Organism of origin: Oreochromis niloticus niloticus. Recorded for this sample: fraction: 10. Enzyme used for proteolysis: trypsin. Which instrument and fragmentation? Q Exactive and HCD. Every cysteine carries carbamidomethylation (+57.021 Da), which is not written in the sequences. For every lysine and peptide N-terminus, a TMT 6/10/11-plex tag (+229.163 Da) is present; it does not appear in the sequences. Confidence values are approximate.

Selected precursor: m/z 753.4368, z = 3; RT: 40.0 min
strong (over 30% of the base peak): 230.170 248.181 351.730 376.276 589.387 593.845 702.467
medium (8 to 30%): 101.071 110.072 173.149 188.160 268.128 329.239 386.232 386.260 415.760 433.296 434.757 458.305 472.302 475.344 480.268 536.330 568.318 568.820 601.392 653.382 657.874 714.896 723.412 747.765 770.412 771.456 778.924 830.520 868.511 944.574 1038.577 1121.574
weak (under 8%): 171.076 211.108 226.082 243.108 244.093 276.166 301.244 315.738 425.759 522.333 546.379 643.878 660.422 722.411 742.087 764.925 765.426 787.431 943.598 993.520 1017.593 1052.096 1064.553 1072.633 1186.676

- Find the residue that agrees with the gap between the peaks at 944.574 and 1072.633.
  The step is 128.059; glutamine (Q) has residue mass 128.059 and matches it.

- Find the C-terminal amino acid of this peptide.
  Lysine, i.e. K.

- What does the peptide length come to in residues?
  13 residues.

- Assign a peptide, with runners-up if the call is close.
  KDQIQDQNQINVK
Assignment confidence: 99%

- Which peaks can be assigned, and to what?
  imm(Q): 101.071
whole tag: 230.170
int(QN): 243.108
int(DQ): 244.093
b2(2+): 351.730
y1: 376.276
b3(2+): 415.760
b4(2+): 472.302
y2: 475.344
b5(2+): 536.330
y3: 589.387
b6(2+): 593.845
b7(2+): 657.874
b8(2+): 714.896
precursor-NH3(3+): 747.765
b9-NH3(2+): 770.412
b9(2+): 778.924
b3: 830.520
b4: 943.598
y6: 944.574
y7: 1072.633
b6: 1186.676

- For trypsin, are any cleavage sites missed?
  The chain stayed uncut after K1, which makes 1.